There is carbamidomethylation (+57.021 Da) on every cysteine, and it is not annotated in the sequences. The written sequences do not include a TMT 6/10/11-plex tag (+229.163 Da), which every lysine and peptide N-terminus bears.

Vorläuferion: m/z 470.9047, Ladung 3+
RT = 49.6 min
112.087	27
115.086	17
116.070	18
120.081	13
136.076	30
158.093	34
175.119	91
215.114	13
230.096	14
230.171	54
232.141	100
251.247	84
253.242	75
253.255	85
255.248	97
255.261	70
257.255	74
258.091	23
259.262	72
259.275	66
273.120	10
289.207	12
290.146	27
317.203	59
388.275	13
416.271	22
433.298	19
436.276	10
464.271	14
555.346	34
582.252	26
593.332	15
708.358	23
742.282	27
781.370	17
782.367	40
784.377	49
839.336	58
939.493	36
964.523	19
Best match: SVRPCYEDR (99%)
Modifications: only the fixed ones
Monoisotopic mass: 1409.6924 Da
Bond coverage: 7 of 8
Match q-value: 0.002
Protein's organism: Mytilus galloprovincialis
Precursor neutral mass: 1409.692 Da
Ion assignments: 175.119 y1 +R, 290.146 y2 +D, 582.252 y4 +YE, 742.282 y5 +C, 839.336 y6 +P, 317.203 b1 +S, 416.271 b2 +V, 158.093 y1-NH3, 273.120 y2-NH3, 555.346 b3-NH3, 289.207 a1, 388.275 a2, 112.087 immonium R-NH3, 136.076 immonium Y, 230.171 cleaved tag

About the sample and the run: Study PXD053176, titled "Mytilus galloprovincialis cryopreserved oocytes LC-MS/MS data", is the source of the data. Sample: Mytilus galloprovincialis. Conditions of this sample: material: oocytes; multiplexed conditions: seawater control, DMSO 1.5 M, ethylene glycol 1.5 M, each cryoprotectant with flash freezing or monitored slow freezing; fraction: 2. Digestion enzyme: trypsin. The instrument was LTQ Orbitrap Elite.